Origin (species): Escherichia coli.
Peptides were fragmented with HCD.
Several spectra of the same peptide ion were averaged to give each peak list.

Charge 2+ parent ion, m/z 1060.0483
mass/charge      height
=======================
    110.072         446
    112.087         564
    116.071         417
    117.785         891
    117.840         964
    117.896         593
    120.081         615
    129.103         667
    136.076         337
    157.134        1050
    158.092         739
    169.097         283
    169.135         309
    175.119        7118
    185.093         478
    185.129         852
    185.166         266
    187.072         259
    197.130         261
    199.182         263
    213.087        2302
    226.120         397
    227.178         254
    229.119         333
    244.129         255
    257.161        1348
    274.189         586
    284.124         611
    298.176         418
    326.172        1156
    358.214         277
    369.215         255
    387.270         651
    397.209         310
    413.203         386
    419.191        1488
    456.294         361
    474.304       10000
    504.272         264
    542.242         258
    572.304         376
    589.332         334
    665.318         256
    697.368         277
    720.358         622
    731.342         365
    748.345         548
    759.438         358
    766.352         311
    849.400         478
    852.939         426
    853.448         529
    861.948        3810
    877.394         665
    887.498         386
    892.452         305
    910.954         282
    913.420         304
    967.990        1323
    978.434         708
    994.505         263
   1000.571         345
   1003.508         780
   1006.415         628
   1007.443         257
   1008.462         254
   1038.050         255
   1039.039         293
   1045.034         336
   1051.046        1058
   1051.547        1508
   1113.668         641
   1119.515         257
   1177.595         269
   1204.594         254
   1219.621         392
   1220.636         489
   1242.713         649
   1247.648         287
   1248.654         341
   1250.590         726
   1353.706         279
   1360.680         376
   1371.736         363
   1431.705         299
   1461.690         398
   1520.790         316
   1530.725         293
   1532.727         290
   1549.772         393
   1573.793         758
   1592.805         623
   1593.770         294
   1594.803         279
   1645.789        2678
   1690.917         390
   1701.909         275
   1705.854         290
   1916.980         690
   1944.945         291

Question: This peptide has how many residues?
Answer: A total of 19 residues.

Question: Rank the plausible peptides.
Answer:
* IAPDLSEEELIQVADSLVR and a sodium ion in place of a proton (+21.982 Da), position not fixed by the fragments: 99%

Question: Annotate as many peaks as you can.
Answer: {"Imm-R-17": 112.087, "a2": 157.134, "y1-17": 158.092, "int AP": 169.097, "y1": 175.119, "int PD-28": 185.093, "b2": 185.129, "int AD": 187.072, "int LI-28": 199.182, "int PD": 213.087, "int LI": 227.178, "int DL": 229.119, "y2-17": 257.161, "y2": 274.189, "int APD": 284.124, "int PDL": 326.172, "a4": 369.215, "y3": 387.270, "b4": 397.209, "int PDLS": 413.203, "y4-18": 456.294, "y4": 474.304, "y5-17": 572.304, "y5": 589.332, "a7": 720.358, "b7": 748.345, "y7": 759.438, "a8": 849.400, "y15-18^2": 852.939, "y15-17^2": 853.448, "y15^2": 861.948, "b8": 877.394, "y8": 887.498, "y16-17^2": 910.954, "y17^2": 967.990, "y18-18^2": 994.505, "y9": 1000.571, "y18^2": 1003.508, "prec-18^2": 1051.046, "prec-17^2": 1051.547, "y10": 1113.668, "b10": 1119.515, "y11": 1242.713, "b12": 1360.680, "y12": 1371.736, "y14-17": 1592.805, "b15": 1645.789, "y15-17": 1705.854, "y17-18": 1916.980}

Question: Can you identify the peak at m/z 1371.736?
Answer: What appears at m/z 1371.736 is y12, namely the last 12 residues (EELIQVADSLVR), charge 1+.

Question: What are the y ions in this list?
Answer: y1, y2, y3, y4, y5, y7, y8, y9, y10, y11, y12, y15, y17 and y18.